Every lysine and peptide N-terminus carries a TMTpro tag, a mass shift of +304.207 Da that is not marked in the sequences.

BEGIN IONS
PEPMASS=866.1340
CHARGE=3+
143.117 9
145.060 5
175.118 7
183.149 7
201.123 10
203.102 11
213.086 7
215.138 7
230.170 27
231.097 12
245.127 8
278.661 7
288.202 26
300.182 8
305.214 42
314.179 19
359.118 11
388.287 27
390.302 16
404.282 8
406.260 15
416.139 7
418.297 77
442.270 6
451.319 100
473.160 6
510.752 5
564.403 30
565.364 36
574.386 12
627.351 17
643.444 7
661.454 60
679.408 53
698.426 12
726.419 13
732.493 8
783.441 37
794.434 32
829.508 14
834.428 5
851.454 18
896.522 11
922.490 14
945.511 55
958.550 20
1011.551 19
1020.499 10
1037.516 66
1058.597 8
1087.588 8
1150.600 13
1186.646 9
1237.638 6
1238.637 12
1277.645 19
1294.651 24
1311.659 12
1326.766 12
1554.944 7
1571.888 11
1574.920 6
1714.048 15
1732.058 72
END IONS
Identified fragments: 175.118 [y1], 288.202 [y2], 945.511 [y8], 1058.597 [y9], 1186.646 [y10], 442.270 [b1], 278.661 [b3++], 627.351 [b4], 314.179 [b4++], 726.419 [b5], 783.441 [b6], 896.522 [b7], 1011.551 [b8], 1311.659 [b11], 698.426 [a5], 416.139 [DGQD internal], 305.214 [tag ion]
Plausible peptides:
  HGGAVGIDGQDVQLPFLQGDLR 99%
Modified residues: only the fixed ones; Elemental formula: C108[13C]7H183N31[15N]2O35; Calculated monoisotopic mass: 2595.3730 Da; Backbone bonds with an ion: 13 of 21; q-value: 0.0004; Protein match: von Willebrand factor (Vwf, Q8CIZ8); Residues: 460-481; Observed mass: 2595.380 Da; Residues whose order the peaks leave open: G9-D11, P15-D20

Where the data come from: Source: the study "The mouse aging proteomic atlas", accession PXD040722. Sample from Mus musculus. Experimental condition: strain: C57BL/6J; genotype: wild type; mixed in run: ages 6, 15, 24 and 30 months. Digestion: trypsin. The spectra were recorded on Orbitrap Fusion Lumos.